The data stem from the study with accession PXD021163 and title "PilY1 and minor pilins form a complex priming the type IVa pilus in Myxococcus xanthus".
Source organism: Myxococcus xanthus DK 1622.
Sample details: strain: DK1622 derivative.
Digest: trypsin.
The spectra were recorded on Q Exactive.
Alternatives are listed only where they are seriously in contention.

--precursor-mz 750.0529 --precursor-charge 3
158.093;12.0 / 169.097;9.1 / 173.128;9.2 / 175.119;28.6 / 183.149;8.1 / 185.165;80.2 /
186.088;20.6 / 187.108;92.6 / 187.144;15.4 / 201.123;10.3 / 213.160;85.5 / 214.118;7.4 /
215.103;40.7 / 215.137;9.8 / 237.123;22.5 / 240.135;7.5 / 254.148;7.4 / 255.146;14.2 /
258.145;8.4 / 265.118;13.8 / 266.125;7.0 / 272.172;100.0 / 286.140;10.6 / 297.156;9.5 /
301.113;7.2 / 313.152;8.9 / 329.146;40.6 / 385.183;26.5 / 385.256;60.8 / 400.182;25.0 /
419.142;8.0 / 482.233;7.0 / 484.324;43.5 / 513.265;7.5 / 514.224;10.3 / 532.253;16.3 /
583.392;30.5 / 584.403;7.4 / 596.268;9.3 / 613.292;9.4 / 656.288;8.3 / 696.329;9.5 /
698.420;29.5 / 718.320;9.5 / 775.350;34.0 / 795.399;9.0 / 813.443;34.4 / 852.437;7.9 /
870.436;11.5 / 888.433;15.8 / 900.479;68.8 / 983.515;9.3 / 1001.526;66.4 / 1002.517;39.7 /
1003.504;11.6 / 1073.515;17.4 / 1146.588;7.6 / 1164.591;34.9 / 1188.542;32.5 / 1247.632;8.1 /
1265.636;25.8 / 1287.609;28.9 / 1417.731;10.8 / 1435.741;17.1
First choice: DVNAGGVTVGLTYTSDDVVLPR
Confidence in the match: 0.99
Modifications: none | Elemental formula: C97H158N26O35 | Precursor error: -0.6 ppm | Intensity explained: 77% | Backbone bonds with an ion: 18 of 21 | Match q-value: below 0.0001 | Source protein: Lipoprotein (MXAN_5297, Q1D1M5) | Residues: 190-211 | Organism: Myxococcus xanthus
Annotation:
ion	m/z
y2	272.17
a2	187.11
int. VL	213.16
int. VL-CO	185.17
y8	900.48
y9	1001.53
y3	385.26
y4	484.32
b2	215.10
b3	329.15
y10	1164.59
y7	813.44
y5	583.39
y6	698.42
y1	175.12
y11	1265.64
b4	400.18
int. TY-CO	237.12
int. NA	186.09
y13	1435.74
int. LT-CO	187.14
y2-NH3	255.15
int. TY	265.12
y1-NH3	158.09
b10	870.44
y13-H2O	1417.73
b6	514.22
int. VT	201.12
int. LT	215.14
b8-H2O	696.33
b7	613.29
b11	983.52
b7-NH3	596.27
int. VT-CO	173.13
b9-H2O	795.40
int. GVT	258.15
b13	1247.63
int. TSDD	419.14
y10-H2O	1146.59
int. GVT-H2O	240.14
int. VN	214.12